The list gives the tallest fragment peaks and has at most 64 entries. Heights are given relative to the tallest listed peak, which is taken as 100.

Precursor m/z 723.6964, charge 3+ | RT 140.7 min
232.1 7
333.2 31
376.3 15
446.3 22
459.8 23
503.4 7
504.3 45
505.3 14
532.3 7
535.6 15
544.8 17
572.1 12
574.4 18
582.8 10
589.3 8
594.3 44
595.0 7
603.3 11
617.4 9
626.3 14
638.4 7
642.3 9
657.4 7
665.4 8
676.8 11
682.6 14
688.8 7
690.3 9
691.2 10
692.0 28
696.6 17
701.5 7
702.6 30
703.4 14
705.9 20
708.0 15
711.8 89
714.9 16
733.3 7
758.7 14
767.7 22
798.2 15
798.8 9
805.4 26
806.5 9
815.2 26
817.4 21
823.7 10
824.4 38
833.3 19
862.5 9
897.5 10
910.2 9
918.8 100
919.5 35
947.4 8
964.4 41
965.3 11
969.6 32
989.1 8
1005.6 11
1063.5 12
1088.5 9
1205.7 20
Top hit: [+229.1629]-DMLSELSTVM[+15.9949]NEQITGR
Chance of being right: 0.99
Modifications: a TMT 6/10/11-plex tag on the N-terminus and oxidation on M10
Calculated mass: 2168.0656 Da
Precursor mass error: +0.8 ppm
Matched intensity: 44%
Protein's organism: Homo sapiens
Measured neutral mass: 2168.067 Da
Order not fixed by the main ion series: D1-L3, S4-E5, N11-E12, G16-R17
Marked peaks: 232.1 is y2 | 333.2 is y3 | 446.3 is y4 | 503.4 is b7(2+) | 532.3 is y9(2+) | 544.8 is b8-H2O(2+) | 574.4 is y5 | 582.8 is y10(2+) | 589.3 is b3 | 594.3 is b9-H2O(2+) | 603.3 is b9(2+) | 617.4 is y11-H2O(2+) | 626.3 is y11(2+) | 676.8 is b10(2+) | 805.4 is b5 | 806.5 is b5 isotope | 817.4 is y7 | 862.5 is b13(2+) | 918.8 is b14(2+) | 947.4 is y8-NH3 | 964.4 is y8 | 965.3 is y8 isotope | 969.6 is b15(2+) | 989.1 is b16-H2O(2+) | 1005.6 is b7 | 1063.5 is y9 | 1205.7 is b9

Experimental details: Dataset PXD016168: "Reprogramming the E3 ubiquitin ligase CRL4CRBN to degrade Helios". Sampled organism(s): Homo sapiens. Recorded for this sample: run type: fraction series; strain: Jurkat; material: cells; health: T-cell acute lymphoblastic leukemia cell line; time: 4 hours; tmt channels: vehicle (DMSO) x3, ALV1 1 µM, ALV2 1 µM; fraction: 5. Protein cleavage by trypsin. Run on Orbitrap Fusion Lumos, fragmented with CID. MS2 resolution: low (0.5 m/z tolerance).